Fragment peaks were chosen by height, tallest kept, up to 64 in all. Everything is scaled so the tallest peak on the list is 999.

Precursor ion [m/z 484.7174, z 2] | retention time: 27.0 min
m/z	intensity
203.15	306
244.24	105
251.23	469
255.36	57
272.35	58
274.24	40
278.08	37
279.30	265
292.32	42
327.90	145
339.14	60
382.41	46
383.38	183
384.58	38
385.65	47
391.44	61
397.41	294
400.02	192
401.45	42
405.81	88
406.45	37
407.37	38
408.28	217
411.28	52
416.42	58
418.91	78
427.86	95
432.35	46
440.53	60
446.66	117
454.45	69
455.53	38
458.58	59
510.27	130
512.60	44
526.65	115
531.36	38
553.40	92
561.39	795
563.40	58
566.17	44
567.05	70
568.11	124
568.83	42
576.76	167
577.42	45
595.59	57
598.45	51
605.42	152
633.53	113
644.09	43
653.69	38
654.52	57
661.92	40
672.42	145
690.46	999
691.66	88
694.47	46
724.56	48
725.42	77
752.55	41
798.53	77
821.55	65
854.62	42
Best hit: FMEPGYPK
Match probability: 95%
Calculated mass: 967.4473 Da | Precursor mass error: -27.9 ppm | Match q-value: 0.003 | From protein: Neutrophil collagenase (MMP8, P22894)
Matched peaks:
mz,ion
244.24,y2
407.37,y3
561.39,y5
690.46,y6
821.55,y7
279.30,b2
408.28,b3
725.42,b6
672.42,y6-H2O
251.23,a2
691.66,y6 isotope

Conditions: The sample derives from Homo sapiens. Proteins were digested with trypsin. Spectra were acquired by CID fragmentation; the instrument was LTQ Orbitrap. Fragment m/z values are accurate only to about 0.5.